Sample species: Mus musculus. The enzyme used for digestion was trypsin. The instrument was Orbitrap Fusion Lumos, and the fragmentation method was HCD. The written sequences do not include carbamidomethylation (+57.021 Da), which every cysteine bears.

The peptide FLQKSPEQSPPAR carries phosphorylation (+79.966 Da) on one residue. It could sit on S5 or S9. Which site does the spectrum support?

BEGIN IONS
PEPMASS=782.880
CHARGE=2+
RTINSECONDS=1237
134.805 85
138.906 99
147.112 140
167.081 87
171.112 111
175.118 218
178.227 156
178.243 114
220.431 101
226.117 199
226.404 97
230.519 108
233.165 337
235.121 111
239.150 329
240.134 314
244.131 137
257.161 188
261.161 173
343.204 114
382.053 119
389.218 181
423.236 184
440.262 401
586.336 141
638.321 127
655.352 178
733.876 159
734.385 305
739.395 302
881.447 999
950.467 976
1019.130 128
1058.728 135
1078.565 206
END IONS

Site: S5. Peptide: FLQKS(+79.97)PEQSPPAR. On the basis of y6 at 655.352 and y8 at 881.447, the site that fits is S5, not S9.

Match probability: 0.99
Identified fragments: y1 (175.118), a2 (233.165), int QK (257.161), b2 (261.161), b3 (389.218), y4-NH3 (423.236), y4 (440.262), b5-H3PO4 (586.336), y6-NH3 (638.321), y6 (655.352), y8 (881.447), y9-H3PO4 (950.467), y10-H3PO4 (1078.565)